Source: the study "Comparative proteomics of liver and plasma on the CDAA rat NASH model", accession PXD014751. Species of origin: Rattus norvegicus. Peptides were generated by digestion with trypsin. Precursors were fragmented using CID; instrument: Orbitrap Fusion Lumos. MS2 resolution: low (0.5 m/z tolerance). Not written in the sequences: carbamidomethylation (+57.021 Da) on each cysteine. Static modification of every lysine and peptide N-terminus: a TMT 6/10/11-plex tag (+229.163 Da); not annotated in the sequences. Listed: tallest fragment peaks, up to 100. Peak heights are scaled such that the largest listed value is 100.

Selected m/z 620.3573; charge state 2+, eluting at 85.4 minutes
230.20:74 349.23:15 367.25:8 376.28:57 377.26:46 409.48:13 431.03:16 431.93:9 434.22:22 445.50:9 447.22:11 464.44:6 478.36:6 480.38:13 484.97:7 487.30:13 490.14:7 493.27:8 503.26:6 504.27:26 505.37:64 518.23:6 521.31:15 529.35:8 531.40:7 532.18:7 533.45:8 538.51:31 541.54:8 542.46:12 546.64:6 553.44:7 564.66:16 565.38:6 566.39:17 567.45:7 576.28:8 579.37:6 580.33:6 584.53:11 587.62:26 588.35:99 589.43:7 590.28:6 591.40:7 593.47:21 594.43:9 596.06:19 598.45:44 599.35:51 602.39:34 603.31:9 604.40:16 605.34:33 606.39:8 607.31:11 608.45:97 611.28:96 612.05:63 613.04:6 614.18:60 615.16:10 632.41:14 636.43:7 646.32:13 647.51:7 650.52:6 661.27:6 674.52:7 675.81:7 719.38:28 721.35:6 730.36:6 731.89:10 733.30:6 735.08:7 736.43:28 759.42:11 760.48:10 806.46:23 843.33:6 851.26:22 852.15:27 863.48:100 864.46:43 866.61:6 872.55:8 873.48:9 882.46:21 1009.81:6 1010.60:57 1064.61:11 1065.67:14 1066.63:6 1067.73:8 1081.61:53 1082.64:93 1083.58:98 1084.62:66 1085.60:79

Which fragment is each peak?
y1 (376.28); y2 (504.27); y3 (632.41); y5 (806.46); y6 (863.48); b2 (434.22); b3 (521.31); b4 (608.45); b5 (736.43); y2-NH3 (487.30); b3-H2O (503.26); a1 (349.23); a3 (493.27); y4 or b5-NH3 (719.38); precursor-H2O++ (611.28)

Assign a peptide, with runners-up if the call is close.
FGSSQQK (99%)

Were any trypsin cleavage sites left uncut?
No missed cleavages.

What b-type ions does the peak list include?
b2, b3, b4 and b5.

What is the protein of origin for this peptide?
Short-chain specific acyl-CoA dehydrogenase, mitochondrial (Acads, P15651), residues 130 to 136.